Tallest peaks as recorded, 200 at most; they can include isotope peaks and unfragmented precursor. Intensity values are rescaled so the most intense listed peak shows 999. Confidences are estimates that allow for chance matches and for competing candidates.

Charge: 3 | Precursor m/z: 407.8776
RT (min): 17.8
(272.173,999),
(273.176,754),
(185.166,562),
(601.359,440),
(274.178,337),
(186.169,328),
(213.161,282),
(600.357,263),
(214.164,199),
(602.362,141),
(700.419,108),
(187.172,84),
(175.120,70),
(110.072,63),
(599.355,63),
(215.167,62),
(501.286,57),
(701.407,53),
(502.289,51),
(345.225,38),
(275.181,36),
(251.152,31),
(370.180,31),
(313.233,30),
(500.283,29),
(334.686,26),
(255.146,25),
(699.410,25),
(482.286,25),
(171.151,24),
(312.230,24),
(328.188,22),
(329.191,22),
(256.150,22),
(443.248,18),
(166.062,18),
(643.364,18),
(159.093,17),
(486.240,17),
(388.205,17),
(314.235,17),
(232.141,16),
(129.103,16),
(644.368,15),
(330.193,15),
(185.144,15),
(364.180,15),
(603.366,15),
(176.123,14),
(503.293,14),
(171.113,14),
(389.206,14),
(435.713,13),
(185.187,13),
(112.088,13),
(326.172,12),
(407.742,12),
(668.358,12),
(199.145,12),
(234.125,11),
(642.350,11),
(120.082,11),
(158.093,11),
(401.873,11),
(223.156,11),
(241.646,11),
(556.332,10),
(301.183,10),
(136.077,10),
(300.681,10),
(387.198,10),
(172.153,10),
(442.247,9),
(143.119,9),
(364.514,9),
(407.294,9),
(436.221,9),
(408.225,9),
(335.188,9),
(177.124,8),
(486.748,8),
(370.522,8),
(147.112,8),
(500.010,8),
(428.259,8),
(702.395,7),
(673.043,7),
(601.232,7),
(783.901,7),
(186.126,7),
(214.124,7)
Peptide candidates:
#1 LHTSDWHLGR, 90%
Mods: none
Elemental formula: C54H80N18O15
Monoisotopic mass: 1220.6051 Da
Error: +4.8 ppm
Cleavages seen: 8 of 9
Source protein: Nuclease SbcCD subunit D (sbcD, A0A8S0WEC3)
Location: 7-16
Protein's organism: Acididesulfobacillus acetoxydans
Cleavage: one end was not made by the enzyme
Fragment assignments:
- 110.072: imm H
- 112.088: imm R-NH3
- 158.093: y1-NH3
- 159.093: imm W
- 175.120: y1
- 176.123: y1 M+1
- 223.156: a2
- 232.141: y2
- 241.646: y4++
- 251.152: b2
- 326.172: y5-NH3++
- 334.686: y5++
- 335.188: y5++ M+1
- 345.225: y3
- 370.180: y9+++
- 401.873: prec-H2O+++
- 435.713: y7++
- 482.286: y4
- 486.240: y8++
- 668.358: y5

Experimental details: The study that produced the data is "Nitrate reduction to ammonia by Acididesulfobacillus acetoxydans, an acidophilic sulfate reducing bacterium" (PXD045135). In terms of species, the sample is from Acididesulfobacillus acetoxydans. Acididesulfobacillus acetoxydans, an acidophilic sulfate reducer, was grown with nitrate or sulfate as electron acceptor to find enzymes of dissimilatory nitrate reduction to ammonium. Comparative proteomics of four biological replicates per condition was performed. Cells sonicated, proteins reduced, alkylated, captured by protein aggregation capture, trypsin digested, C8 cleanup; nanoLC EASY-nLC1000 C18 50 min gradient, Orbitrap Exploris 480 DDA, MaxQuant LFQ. Experimental condition: strain: DSM 29876; material: cells; medium: anoxic basal medium with glycerol and yeast extract; time: mid-exponential phase; treatment: nitrate as electron acceptor (20 mM nitrate). Digested with trypsin. Fragment spectra were generated by HCD and measured on Orbitrap Exploris 480.